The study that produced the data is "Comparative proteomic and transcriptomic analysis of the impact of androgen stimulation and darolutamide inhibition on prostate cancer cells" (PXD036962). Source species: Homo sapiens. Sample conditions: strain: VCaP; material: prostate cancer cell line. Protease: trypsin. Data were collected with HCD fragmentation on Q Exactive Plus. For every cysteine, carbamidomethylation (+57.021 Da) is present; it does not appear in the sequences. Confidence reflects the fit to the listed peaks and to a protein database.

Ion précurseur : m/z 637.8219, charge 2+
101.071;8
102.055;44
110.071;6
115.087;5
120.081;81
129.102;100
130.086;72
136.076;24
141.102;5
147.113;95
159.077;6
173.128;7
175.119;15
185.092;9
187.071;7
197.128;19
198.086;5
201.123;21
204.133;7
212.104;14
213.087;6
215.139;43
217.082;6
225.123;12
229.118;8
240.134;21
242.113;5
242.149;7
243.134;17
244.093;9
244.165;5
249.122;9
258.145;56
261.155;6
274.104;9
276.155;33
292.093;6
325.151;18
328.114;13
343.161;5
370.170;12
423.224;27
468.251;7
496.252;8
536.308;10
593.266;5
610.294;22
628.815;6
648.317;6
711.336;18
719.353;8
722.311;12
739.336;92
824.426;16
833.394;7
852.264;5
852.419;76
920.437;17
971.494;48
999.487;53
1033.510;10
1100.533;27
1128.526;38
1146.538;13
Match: ELD[Dehydrated]RNELFEK
Reliability: likely
Next best: E[Dehydrated]LDRNELFEK (unlikely)
Same sequence; the site is what is uncertain.
Protein match: Dynamin-like GTPase OPA1, mitochondrial (OPA1, O60313); Residues: 587-596; Protein's organism: Homo sapiens; Observed mass: 1273.629 Da
Peak assignments (top candidate):
- a1, 102.055
- imm F, 120.081
- y1-H2O, 129.102
- y1-NH3, 130.086
- y1, 147.113
- a2, 215.139
- b2-H2O, 225.123
- b2, 243.134
- internal-NE, 244.093
- y2-H2O, 258.145
- y2, 276.155
- b6^2+, 370.170
- y3, 423.224
- y7^2+, 468.251
- b4, 496.252
- y4, 536.308
- b5-NH3, 593.266
- b5, 610.294
- p-H2O^2+, 628.815
- y5-NH3, 648.317
- a6, 711.336
- b6-NH3, 722.311
- b6, 739.336
- a7, 824.426
- b7, 852.419
- a8, 971.494
- b8, 999.487
- a9, 1100.533
- b9, 1128.526